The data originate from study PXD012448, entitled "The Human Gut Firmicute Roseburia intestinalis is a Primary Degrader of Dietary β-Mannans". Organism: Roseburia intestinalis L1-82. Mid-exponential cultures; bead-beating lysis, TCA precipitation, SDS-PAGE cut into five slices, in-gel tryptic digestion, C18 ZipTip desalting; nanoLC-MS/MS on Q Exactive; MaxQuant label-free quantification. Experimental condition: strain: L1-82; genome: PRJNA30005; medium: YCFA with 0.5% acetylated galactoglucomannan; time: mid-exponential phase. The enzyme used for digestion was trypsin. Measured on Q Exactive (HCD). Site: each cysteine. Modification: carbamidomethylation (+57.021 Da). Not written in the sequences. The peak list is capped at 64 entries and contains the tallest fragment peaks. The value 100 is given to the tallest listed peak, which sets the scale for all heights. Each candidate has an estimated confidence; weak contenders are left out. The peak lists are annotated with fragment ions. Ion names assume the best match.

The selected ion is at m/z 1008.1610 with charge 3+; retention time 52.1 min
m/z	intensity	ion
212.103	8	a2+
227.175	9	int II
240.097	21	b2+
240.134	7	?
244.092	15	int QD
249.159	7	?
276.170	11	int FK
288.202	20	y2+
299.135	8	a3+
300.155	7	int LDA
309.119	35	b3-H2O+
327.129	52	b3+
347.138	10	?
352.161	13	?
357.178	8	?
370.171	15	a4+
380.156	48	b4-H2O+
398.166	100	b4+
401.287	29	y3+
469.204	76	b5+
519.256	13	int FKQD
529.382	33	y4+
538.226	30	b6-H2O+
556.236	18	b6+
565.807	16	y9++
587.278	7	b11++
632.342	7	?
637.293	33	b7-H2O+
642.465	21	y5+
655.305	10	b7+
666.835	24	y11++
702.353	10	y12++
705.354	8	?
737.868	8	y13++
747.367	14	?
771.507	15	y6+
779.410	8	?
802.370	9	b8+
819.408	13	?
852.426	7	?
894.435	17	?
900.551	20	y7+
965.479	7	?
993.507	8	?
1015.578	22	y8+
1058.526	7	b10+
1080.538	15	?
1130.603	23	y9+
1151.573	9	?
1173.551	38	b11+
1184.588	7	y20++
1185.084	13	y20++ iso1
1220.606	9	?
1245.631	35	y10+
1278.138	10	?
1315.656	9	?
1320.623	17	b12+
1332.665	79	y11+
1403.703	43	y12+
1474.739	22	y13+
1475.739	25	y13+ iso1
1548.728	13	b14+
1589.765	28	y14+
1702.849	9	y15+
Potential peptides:
* (pyro)-QQSAASVFKQDFLDAASDDDEEIKIIR - 99%
PTMs: cyclisation to pyroglutamate on the N-terminus; Chemical formula: C131H204N34O48; Matched intensity: 86%; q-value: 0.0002; Source protein: Ribosome hibernation promoting factor (raiA, C7G8P2); Protein positions: 96-122; Protein's organism: Roseburia intestinalis; Observed mass: 3021.461 Da; Order taken from the database: Q1-Q2, K9-Q10, I26-R27